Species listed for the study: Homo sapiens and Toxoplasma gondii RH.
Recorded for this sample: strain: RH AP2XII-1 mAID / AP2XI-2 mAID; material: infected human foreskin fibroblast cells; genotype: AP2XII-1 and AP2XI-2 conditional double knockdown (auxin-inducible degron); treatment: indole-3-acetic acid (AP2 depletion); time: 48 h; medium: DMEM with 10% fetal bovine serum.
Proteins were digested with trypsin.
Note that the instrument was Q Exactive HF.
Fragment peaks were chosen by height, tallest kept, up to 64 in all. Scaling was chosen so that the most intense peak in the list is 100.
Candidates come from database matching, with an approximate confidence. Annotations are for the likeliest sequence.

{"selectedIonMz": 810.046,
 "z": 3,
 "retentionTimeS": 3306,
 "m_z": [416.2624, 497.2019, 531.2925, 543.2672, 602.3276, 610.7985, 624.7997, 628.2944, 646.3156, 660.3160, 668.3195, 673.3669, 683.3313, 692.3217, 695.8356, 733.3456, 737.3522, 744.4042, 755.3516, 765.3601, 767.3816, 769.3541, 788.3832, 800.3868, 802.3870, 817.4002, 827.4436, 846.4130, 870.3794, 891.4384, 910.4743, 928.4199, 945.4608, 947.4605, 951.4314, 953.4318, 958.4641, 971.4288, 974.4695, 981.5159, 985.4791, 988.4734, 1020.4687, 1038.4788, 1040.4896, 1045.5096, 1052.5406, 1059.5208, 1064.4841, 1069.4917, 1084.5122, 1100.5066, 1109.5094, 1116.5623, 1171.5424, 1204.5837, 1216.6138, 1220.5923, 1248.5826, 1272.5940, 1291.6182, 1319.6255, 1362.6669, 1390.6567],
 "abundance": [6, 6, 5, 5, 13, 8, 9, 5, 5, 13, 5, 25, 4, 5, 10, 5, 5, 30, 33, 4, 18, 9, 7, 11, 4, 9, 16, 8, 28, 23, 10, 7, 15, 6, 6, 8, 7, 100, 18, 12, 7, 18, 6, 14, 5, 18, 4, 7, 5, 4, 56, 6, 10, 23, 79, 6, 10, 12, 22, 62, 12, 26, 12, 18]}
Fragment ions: y15-18(2+) at 755.3516, y8 at 744.4042, b12 at 1319.6255, y7 at 673.3669, y9 at 891.4384, b11 at 1248.5826, y10-64 at 974.4695, b9 at 988.4734, b13 at 1390.6567, y11-64 at 1045.5096, y9-64 at 827.4436, y10 at 1038.4788, b12(2+) at 660.3160, y6 at 602.3276, a11 at 1220.5923, a13 at 1362.6669, y11 at 1109.5094, b13(2+) at 695.8356, b14(2+) at 769.3541, b11(2+) at 624.7997, y4 at 416.2624, y10-18 at 1020.4687, y5 at 531.2925, b10(2+) at 543.2672
Assignment: VKADRDESSPYAAM[+15.9949]M[+15.9949]AAADVAAR
Assignment confidence: secure
Other possibilities: none close
Explained intensity: 38%
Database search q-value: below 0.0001
Protein: 40s ribosomal protein S14, putative (BN1205_049265, A0A125YXW4)
Position in protein: 67-89
Protein's organism: Toxoplasma gondii
Measured neutral mass: 2427.116 Da
Order not fixed by the main ion series: V1-S9, V20-R23
Probable second peptide in the scan: DTQTSITDSC[+57.0215]AVYR, charge 2, m/z 808.87; its peaks: y5 at 668.3195, y7 at 870.3794, y8 at 971.4288, y9 at 1084.5122, y10 at 1171.5424, y11 at 1272.5940